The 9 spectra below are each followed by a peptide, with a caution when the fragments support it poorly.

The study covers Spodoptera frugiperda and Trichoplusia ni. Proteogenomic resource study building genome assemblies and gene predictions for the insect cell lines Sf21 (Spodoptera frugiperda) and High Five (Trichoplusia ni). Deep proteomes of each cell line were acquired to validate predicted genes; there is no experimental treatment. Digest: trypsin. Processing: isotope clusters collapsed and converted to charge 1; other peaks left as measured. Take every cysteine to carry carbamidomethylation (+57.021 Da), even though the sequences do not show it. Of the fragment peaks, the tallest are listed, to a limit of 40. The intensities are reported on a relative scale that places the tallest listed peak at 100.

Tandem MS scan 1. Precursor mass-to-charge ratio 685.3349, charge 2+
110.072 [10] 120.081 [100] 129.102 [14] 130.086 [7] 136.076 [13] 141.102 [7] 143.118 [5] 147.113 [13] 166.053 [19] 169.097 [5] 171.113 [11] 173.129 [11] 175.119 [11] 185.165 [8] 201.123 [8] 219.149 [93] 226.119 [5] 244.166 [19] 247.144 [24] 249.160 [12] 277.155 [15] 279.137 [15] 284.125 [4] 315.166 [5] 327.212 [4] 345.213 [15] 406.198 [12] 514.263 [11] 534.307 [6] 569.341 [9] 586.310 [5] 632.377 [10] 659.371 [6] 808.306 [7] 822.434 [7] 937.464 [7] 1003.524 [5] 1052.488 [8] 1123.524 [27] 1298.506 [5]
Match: FVADDYTNVTPK
Certainty: 0.99
Peak labels:
m/z 147.11: y1
m/z 244.17: y2
m/z 345.21: y3
m/z 659.37: y6
m/z 822.43: y7
m/z 937.46: y8
m/z 1052.49: y9
m/z 1123.52: y10
m/z 247.14: b2
m/z 129.10: y1-H2O
m/z 130.09: y1-NH3
m/z 219.15: a2
m/z 143.12: internal VA-CO
m/z 171.11: internal VA
m/z 173.13: internal VT-CO
m/z 201.12: internal VT
m/z 315.17: internal TNV
m/z 120.08: imm. F
m/z 136.08: imm. Y

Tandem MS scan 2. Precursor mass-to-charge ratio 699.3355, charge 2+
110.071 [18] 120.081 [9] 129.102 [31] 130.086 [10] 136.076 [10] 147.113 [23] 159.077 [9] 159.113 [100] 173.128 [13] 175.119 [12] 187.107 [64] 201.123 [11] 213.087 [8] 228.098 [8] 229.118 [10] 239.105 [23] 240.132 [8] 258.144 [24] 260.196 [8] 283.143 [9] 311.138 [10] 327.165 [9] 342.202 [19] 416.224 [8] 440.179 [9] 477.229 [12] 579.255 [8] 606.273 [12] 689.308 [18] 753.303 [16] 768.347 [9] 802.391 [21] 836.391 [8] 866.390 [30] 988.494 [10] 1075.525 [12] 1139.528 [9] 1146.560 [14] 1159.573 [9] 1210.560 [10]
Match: SVASSVIM[+15.9949]ENSEK selected as M+1
Certainty: 0.99
Peak labels:
m/z 147.11: y1
m/z 477.23: y4
m/z 606.27: y5
m/z 753.30: y6
m/z 866.39: y7
m/z 1139.53: y10
m/z 1210.56: y11
m/z 187.11: b2
m/z 258.14: b3
m/z 129.10: y1-H2O
m/z 130.09: y1-NH3
m/z 689.31: y6-CH4SO
m/z 802.39: y7-CH4SO
m/z 988.49: y9-CH4SO
m/z 1075.53: y10-CH4SO
m/z 1146.56: y11-CH4SO
m/z 240.13: b3-H2O
m/z 327.17: b4-H2O
m/z 159.11: a2
m/z 159.08: internal AS

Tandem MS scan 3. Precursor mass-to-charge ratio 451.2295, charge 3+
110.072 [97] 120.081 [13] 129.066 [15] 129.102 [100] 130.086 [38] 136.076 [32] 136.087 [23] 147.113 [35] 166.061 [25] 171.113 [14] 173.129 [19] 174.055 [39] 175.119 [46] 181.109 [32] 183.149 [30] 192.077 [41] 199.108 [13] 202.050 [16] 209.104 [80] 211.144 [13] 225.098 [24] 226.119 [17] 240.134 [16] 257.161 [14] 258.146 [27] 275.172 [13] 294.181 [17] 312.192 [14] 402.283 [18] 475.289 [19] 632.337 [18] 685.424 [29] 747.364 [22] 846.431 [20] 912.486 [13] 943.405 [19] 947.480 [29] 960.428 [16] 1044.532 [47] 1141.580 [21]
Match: W[+31.9898]SHSHPLTVQK
Certainty: 0.40
Not ruled out: another sequence or form, 0.60
Peak labels:
m/z 147.11: y1
m/z 275.17: y2
m/z 475.29: y4
m/z 685.42: y6
m/z 129.10: y1-H2O
m/z 130.09: y1-NH3
m/z 257.16: y2-H2O
m/z 258.15: y2-NH3
m/z 960.43: b8-H2O
m/z 294.18: internal PLT-H2O
m/z 312.19: internal PLT
m/z 110.07: imm. H

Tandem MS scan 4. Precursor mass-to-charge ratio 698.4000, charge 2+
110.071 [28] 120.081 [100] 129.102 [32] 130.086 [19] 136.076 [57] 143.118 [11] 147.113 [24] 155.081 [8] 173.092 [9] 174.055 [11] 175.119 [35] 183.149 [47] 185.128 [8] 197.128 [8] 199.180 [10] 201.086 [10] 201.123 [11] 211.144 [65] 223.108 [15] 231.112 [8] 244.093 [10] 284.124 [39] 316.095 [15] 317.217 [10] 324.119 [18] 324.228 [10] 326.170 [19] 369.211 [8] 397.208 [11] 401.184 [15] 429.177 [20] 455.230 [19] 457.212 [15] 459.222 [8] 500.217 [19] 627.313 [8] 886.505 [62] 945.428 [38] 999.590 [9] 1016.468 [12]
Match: DAPLLPLDMIGIK
Certainty: 0.90
Peak labels:
m/z 147.11: y1
m/z 317.22: y3
m/z 886.51: y8
m/z 999.59: y9
m/z 284.12: b3
m/z 397.21: b4
m/z 129.10: y1-H2O
m/z 130.09: y1-NH3
m/z 369.21: a4

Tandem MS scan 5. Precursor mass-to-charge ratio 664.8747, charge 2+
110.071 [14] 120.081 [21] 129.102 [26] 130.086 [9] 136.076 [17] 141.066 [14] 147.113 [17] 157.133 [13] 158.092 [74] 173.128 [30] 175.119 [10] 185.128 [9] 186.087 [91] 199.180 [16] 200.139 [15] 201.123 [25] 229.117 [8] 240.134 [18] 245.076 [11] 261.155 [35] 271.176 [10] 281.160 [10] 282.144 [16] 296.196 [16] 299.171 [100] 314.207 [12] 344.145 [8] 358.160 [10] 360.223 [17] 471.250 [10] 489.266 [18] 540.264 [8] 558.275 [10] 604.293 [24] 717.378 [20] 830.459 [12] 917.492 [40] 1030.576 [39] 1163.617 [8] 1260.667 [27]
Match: NAILSLIDEVNK
Certainty: 0.99
Peak labels:
m/z 147.11: y1
m/z 261.16: y2
m/z 360.22: y3
m/z 489.27: y4
m/z 604.29: y5
m/z 717.38: y6
m/z 830.46: y7
m/z 917.49: y8
m/z 1030.58: y9
m/z 186.09: b2
m/z 299.17: b3
m/z 129.10: y1-H2O
m/z 130.09: y1-NH3
m/z 281.16: b3-H2O
m/z 282.14: b3-NH3
m/z 158.09: a2
m/z 271.18: a3
m/z 157.13: internal AI-CO
m/z 173.13: internal LS-CO
m/z 185.13: internal AI
m/z 201.12: internal LS
m/z 229.12: internal ID
m/z 245.08: internal DE
m/z 296.20: internal ILS-H2O
m/z 314.21: internal ILS
m/z 344.15: internal DEV
m/z 358.16: internal IDE

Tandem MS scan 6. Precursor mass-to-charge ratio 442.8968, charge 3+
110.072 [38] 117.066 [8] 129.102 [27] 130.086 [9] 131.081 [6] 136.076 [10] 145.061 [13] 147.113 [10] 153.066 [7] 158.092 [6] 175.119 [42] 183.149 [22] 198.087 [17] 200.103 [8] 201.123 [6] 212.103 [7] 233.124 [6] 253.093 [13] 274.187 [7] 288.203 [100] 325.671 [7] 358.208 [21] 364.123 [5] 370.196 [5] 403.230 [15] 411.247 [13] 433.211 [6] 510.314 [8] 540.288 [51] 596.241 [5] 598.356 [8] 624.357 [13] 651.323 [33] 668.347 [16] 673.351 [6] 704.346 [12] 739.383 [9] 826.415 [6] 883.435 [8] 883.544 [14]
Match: KN[+0.9840]GDSSLNVHVR
Certainty: 0.85
Not ruled out: another sequence or form, 0.15
Peak labels:
m/z 175.12: y1
m/z 274.19: y2
m/z 411.25: y3
m/z 510.31: y4
m/z 624.36: y5
m/z 158.09: y1-NH3
m/z 110.07: imm. H

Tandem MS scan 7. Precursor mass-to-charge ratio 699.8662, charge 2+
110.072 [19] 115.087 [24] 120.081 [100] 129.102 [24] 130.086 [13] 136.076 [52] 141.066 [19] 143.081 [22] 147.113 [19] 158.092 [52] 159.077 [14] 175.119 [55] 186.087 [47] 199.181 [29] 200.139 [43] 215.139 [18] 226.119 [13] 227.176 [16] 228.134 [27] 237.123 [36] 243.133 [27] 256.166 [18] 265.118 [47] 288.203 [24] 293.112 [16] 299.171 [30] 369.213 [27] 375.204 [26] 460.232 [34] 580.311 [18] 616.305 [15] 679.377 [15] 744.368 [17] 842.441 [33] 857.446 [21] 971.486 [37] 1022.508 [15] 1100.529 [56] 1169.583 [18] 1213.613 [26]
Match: unknown

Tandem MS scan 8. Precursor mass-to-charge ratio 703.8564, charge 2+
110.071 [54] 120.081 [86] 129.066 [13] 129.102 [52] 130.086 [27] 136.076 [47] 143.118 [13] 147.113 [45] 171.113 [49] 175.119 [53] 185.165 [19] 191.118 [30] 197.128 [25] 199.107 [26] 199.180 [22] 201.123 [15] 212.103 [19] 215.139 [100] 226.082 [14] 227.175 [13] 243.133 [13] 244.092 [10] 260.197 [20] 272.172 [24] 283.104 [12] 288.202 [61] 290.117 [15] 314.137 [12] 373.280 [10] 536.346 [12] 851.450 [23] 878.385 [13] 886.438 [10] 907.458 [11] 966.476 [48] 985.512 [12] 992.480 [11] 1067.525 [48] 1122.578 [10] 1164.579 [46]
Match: EIPTN[+0.9840]GEEYLLK
Certainty: 0.99
Peak labels:
m/z 147.11: y1
m/z 260.20: y2
m/z 373.28: y3
m/z 536.35: y4
m/z 851.45: y7
m/z 966.48: y8
m/z 1067.53: y9
m/z 1164.58: y10
m/z 243.13: b2
m/z 129.10: y1-H2O
m/z 130.09: y1-NH3
m/z 215.14: a2
m/z 314.14: internal PTN[+0.9840]
m/z 136.08: imm. Y

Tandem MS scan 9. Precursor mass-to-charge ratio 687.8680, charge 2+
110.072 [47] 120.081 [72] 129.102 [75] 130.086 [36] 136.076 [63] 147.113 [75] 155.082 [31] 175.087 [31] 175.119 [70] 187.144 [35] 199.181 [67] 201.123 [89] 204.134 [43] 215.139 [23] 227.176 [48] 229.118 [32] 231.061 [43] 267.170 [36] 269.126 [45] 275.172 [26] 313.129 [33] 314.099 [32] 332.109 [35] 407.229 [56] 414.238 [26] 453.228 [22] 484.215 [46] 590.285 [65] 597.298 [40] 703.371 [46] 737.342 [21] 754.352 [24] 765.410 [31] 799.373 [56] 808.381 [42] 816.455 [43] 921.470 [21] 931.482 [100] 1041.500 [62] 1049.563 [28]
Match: DLPGNILN[+0.9840]NYLK
Certainty: 0.35
Not ruled out: DLPGNILNN[+0.9840]YLK, 0.35; another sequence or form, 0.30
Peak labels under the best match:
m/z 147.11: y1
m/z 765.41: y6
m/z 1049.56: y9
m/z 229.12: b2
m/z 129.10: y1-H2O
m/z 130.09: y1-NH3
m/z 201.12: a2
m/z 136.08: imm. Y